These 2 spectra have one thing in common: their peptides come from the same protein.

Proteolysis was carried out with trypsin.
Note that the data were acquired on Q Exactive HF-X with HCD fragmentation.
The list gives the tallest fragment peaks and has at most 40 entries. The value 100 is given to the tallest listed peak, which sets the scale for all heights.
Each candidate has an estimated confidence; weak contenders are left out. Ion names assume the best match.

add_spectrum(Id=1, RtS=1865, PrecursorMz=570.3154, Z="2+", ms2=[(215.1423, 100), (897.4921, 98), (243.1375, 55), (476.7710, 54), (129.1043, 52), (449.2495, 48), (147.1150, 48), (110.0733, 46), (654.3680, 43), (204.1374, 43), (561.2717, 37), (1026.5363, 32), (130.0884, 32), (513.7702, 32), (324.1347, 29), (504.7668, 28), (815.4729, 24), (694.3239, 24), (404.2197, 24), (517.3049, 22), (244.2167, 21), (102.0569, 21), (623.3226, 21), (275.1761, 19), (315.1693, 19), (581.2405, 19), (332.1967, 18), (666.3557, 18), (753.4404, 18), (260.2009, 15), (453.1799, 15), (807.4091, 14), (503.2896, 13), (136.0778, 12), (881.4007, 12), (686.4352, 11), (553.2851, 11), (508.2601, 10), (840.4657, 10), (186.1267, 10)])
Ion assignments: y1+ +K (147.1150), y3+ +GA (275.1761), y4+ +E (404.2197), y5+ +I (517.3049), y6+ +H (654.3680), y7+ +V (753.4404), y8+ +S (840.4657), y9+ +G (897.4921), y9++ (449.2495), y10+ +E (1026.5363), y10++ (513.7702), b2+ +LE (243.1375), b6+ (623.3226), y1-H2O+ (129.1043), y1-NH3+ (130.0884), y10-H2O++ (504.7668), a2+ (215.1423), immonium E (102.0569), immonium H (110.0733)
Best match: LEGSVHIEGAK 98%

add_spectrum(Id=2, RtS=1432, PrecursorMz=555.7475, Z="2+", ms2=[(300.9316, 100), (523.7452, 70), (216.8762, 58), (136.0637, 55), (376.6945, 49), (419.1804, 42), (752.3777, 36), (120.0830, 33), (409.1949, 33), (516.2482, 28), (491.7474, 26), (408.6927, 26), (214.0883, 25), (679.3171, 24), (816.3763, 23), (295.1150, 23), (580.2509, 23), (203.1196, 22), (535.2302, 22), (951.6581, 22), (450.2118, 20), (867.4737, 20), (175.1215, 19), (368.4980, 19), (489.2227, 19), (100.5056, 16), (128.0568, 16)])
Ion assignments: y1+ +R (175.1215), y4+ +EEM[Oxidation] (580.2509), y5+ +V (679.3171), y6+ +H (816.3763), y6++ (408.6927), b2+ +FM[Oxidation] (295.1150), y4-CH4SO+ (516.2482), y6-CH4SO+ (752.3777), y6-CH4SO++ (376.6945), precursor-CH4SO++ (523.7452), immonium F (120.0830)
Best match: FM[Oxidation]HVEEM[Oxidation]R 99%

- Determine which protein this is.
  UDP-N-acetylglucosamine 1-carboxyvinyltransferase (murA, A0A1D2JY01, Brochothrix thermosphacta).

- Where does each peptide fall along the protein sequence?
  LEGSVHIEGAK (12-22), FMHVEEMR (332-339).

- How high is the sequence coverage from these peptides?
  Coverage: 19 of 433 residues, 4%.